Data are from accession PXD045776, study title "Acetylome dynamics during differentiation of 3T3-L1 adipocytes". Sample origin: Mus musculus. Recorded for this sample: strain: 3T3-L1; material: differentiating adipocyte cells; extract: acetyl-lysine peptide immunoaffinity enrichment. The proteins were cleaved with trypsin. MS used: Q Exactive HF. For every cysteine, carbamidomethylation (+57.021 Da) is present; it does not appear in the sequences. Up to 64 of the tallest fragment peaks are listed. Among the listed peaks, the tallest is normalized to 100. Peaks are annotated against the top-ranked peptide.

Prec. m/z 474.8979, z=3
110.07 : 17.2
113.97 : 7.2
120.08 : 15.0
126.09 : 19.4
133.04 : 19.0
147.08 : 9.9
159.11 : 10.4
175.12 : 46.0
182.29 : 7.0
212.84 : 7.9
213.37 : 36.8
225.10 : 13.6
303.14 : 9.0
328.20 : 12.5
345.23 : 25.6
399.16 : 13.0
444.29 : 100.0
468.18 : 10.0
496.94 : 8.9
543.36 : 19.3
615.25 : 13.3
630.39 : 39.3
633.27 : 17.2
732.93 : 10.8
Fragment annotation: {"y1 +R": 175.12, "y2 +K(+42.01)": 345.23, "y3 +V": 444.29, "y4 +V": 543.36, "y5 +S": 630.39, "b4": 399.16, "b6 +SF": 633.27, "y2-NH3": 328.20, "b5-H2O": 468.18, "b6-H2O": 615.25, "a2": 147.08, "internal-SH": 225.10, "imm(H)": 110.07, "imm(F)": 120.08, "imm(K(ac)-NH3)": 126.09, "imm(C(cam))": 133.04}
Sequence: SSSHSFCSVVK(+42.01)R, probability 0.99
Chemical formula: C59H95N19O20S
Precursor mass error: -0.2 ppm
Intensity explained: 80%
Bonds covered: 7 of 11
Residues the ladder does not order: S1-H4, S5-F6